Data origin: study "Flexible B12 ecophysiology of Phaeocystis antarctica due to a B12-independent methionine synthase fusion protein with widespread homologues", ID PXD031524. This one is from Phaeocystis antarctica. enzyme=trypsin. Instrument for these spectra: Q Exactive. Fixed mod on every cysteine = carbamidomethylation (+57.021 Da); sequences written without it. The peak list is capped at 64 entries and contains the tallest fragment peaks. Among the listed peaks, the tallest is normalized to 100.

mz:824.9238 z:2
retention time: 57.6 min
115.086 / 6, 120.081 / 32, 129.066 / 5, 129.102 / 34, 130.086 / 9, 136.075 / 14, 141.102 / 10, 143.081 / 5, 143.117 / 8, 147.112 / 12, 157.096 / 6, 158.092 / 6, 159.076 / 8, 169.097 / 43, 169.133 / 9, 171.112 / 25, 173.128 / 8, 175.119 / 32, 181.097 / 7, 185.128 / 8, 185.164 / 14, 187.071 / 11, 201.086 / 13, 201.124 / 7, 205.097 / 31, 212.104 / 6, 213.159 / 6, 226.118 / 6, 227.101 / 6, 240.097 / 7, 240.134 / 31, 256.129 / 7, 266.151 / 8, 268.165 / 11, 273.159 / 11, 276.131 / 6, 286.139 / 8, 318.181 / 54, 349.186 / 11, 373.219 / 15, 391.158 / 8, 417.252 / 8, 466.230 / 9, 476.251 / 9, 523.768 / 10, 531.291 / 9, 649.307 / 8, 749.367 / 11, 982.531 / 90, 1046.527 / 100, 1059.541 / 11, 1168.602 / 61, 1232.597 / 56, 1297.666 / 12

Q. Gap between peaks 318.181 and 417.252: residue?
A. The two peaks differ by 99.071; this matches valine (V), residue mass 99.068.

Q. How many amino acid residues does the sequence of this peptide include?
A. Number of residues: 16.

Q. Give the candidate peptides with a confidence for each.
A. FGLVGEPTVM[Oxidation]AGTPTR (99%)

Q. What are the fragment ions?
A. 120.081 is immonium F, 158.092 is y1-17, 175.119 is y1, 205.097 is b2, 256.129 is int GTP, 286.139 is int VGE, 318.181 is b3, 373.219 is y3, 417.252 is b4, 466.230 is y9-18^2, 523.768 is y10^2, 531.291 is y5, 749.367 is y7, 982.531 is y10-64, 1046.527 is y10, 1168.602 is y12-64, 1232.597 is y12

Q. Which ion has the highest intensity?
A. That peak, m/z 1046.527, is y10: the last 10 residues (PTVMAGTPTR), charge 1+.

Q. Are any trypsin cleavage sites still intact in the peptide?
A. None present.